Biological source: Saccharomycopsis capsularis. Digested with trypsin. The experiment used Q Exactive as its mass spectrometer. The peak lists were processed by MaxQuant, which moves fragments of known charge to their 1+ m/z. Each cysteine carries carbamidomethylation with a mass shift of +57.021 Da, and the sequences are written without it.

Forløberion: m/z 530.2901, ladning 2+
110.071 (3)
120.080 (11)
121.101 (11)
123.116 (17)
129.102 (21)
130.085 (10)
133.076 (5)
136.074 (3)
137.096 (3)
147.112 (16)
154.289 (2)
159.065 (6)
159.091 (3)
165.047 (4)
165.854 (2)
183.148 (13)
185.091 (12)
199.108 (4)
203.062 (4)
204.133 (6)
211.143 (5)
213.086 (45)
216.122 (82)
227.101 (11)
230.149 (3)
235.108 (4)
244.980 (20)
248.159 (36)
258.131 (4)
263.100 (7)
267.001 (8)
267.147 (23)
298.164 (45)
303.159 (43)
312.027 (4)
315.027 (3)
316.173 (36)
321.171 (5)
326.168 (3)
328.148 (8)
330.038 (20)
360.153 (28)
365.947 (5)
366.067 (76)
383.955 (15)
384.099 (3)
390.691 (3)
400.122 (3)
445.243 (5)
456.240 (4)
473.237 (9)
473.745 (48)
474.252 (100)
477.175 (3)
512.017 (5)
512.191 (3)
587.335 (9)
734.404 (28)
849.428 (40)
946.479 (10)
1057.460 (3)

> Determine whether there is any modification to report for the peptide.
The answer is no.

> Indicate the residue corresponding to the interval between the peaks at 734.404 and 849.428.
Delta = 115.024; match: aspartate (D) (residue mass 115.027).

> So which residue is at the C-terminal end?
Residue: lysine (K).

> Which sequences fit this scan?
LPDFLPETK (99%)

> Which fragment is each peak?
{"120.080": "Imm-F", "129.102": "y(1)-H2O", "130.085": "y(1)-NH3", "147.112": "y(1)", "183.148": "a(2)", "211.143": "b(2)", "230.149": "y(2)-H2O", "248.159": "y(2)", "326.168": "b(3)", "328.148": "PET internal", "360.153": "PDF internal", "445.243": "a(4)", "456.240": "y(4)-H2O", "473.237": "b(4)", "473.745": "y(8) 2+", "474.252": "y(4)", "587.335": "y(5)", "734.404": "y(6)", "849.428": "y(7)", "946.479": "y(8)"}

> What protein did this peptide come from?
Malate synthase (DASC09_033180, A0AAV5QMI8, Saccharomycopsis crataegensis), residues 67 to 75.

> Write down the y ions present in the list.
y1, y2, y4, y5, y6, y7 and y8.